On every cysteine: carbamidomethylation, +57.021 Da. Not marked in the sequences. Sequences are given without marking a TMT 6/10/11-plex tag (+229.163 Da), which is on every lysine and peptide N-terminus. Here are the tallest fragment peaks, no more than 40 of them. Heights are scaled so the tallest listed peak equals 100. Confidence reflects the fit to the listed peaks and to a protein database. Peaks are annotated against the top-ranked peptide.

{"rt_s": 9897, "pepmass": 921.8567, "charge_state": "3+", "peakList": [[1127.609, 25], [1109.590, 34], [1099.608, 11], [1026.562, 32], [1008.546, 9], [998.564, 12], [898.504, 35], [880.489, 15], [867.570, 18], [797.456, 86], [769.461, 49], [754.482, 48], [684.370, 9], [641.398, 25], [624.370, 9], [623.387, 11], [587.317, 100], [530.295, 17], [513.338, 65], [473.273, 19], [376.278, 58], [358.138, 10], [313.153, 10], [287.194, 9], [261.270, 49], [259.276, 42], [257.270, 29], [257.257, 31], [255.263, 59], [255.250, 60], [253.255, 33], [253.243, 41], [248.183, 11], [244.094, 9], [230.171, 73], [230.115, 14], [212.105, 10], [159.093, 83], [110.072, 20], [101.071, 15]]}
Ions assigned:
376.278: y1+ +K
513.338: y2+ +H
641.398: y3+ +Q
754.482: y4+ +L
867.570: y5+ +I
287.194: b1+ +G
473.273: b2+ +W
530.295: b3+ +G
587.317: b4+ +G
684.370: b5+ +P
797.456: b6+ +I
898.504: b7+ +T
1026.562: b8+ +Q
1127.609: b9+ +T
623.387: y3-H2O+
624.370: y3-NH3+
880.489: b7-H2O+
1008.546: b8-H2O+
769.461: a6+
998.564: a8+
212.105: GGP internal
230.115: TQ internal
244.094: DQ internal
358.138: NDQ internal
101.071: imm Q
110.072: imm H
159.093: imm W
230.171: whole tag
ID: GWGGPITQTWLNDQLILQHK (0.99)
Matched intensity: 68% | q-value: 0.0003 | Observed mass: 2762.548 Da

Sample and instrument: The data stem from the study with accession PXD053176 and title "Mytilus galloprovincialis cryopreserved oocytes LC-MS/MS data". Sample origin: Mytilus galloprovincialis. Sample conditions: material: oocytes; multiplexed conditions: seawater control, DMSO 1.5 M, ethylene glycol 1.5 M, each cryoprotectant with flash freezing or monitored slow freezing; fraction: 8. Proteolytic enzyme: trypsin. The mass spectrometer used for acquisition was LTQ Orbitrap Elite.